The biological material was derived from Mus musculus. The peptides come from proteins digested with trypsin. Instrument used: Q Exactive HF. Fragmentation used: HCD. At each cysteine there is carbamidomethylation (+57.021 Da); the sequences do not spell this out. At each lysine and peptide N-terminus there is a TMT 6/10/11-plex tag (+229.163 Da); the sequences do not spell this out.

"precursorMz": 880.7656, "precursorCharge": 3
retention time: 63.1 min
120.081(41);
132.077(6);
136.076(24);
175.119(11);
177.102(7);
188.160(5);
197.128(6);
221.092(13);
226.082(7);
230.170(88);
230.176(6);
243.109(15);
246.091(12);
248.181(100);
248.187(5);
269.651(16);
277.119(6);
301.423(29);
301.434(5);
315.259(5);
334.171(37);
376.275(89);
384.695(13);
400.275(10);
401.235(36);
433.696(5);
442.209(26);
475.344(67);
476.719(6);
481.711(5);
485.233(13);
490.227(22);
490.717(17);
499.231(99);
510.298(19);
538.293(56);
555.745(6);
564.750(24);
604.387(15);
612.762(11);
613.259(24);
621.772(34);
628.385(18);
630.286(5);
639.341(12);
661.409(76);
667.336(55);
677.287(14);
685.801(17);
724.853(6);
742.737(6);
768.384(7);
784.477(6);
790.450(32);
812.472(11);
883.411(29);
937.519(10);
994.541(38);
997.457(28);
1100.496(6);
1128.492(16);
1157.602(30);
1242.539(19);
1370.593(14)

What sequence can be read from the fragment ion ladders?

The 3+ precursor at m/z 880.7656 corresponds to a neutral mass of 2639.275 Da.

y-ion ladder, read starting at the C-terminus, from H2O plus a proton (19.018):
y1 376.275: +357.257 = K(+229.16)
y2 475.344: +99.069 = V
y3 604.387: +129.043 = E
y4 661.409: +57.022 = G
y5 790.450: +129.041 = E
y6 937.519: +147.069 = F
y7 994.541: +57.022 = G
y8 1157.602: +163.061 = Y
Taking the last y ion from MH+ leaves 1482.68 = an unresolved gap

b ions: N-terminus first, starting mass one proton (1.007):
b2 401.235: +400.228 = a gap, perhaps G + N, after taking off the terminal +229.16
b3 538.293: +137.058 = H
b4 667.336: +129.043 = E
b5 768.384: +101.048 = T
b6 883.411: +115.027 = D
b7 997.457: +114.046 = N
b8 1128.492: +131.035 = M
b9 1242.539: +114.047 = N
b10 1370.593: +128.054 = Q

Between the cleavages of b 1370.593 and y 1157.602, by the precursor mass: 113.09 = L/I

From these steps alone: (400.228 Da)HETDNMNQLYGFEGEVK. I and L are not distinguished.

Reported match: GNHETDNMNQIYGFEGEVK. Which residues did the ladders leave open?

400.228 = [TMT6plex]-GN (calculated 400.227)
The whole peptide comes to 2639.269 Da, against 2639.275 measured.

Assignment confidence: near certain, 99%
Interpreted peaks:
F immonium 120.081
Y immonium 136.076
int(YG) 221.092
whole tag 230.170
int(NQ) 243.109
int(NM) 246.091
b3++ 269.651
int(FE) 277.119
b4++ 334.171
y1 376.275
b5++ 384.695
b2 401.235
b6-NH3++ 433.696
b6++ 442.209
y2 475.344
b7-H2O++ 490.227
b7-NH3++ 490.717
b7++ 499.231
a3 510.298
b3 538.293
b8-H2O++ 555.745
b8++ 564.750
y3 604.387
b9-H2O++ 612.762
b9-NH3++ 613.259
b9++ 621.772
a4 639.341
y4 661.409
b4 667.336
b10-NH3++ 677.287
b10++ 685.801
b5 768.384
y5 790.450
b6 883.411
y6 937.519
y7 994.541
b7 997.457
a8 1100.496
b8 1128.492
y8 1157.602
b9 1242.539
b10 1370.593